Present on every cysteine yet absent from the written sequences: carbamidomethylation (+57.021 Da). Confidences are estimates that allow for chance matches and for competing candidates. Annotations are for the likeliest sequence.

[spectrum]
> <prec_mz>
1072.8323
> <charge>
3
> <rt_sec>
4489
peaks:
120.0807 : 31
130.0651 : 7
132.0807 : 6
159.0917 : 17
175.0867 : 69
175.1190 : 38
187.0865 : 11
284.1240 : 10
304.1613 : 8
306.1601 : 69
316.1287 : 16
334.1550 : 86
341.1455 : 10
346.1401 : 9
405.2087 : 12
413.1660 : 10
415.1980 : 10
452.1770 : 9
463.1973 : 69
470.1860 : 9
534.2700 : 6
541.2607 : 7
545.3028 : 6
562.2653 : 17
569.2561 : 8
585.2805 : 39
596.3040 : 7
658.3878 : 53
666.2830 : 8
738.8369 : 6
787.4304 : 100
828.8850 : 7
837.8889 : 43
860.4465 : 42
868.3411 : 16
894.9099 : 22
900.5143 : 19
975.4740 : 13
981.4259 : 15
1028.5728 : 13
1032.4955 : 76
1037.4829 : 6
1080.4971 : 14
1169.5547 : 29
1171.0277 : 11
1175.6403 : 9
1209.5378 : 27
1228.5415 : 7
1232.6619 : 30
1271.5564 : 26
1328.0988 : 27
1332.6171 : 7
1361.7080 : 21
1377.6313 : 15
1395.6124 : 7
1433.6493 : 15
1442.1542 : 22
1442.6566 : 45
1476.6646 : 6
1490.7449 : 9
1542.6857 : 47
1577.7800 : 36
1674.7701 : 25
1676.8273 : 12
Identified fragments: 894.91: y16(2+) | 1037.48: y19(2+) +GID | 1271.56: y23(2+) | 1328.10: y24(2+) +I | 1377.63: y25(2+) +V | 1442.15: y26(2+) +E | 334.16: b2 +FW | 463.20: b3 +E | 562.27: b4 +V | 1674.77: y15-NH3 | 837.89: y15-NH3(2+) | 1433.65: y26-NH3(2+) | 306.16: a2 | 534.27: a4 | 120.08: immonium F | 159.09: immonium W | 1442.66: y26(2+) iso1
Call: FWEVISDEHGIDPTGSYHGDSDLQ[Deamidated]LERI (tentative)

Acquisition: Species sampled: Homo sapiens. Experimental condition: clinical group: histologically normal; time: fetal; material: brain; extract: basic reversed-phase peptide fractionation; method: basic reversed-phase fractionation, LTQ Orbitrap Elite; fraction: 24. Fragmentation: HCD.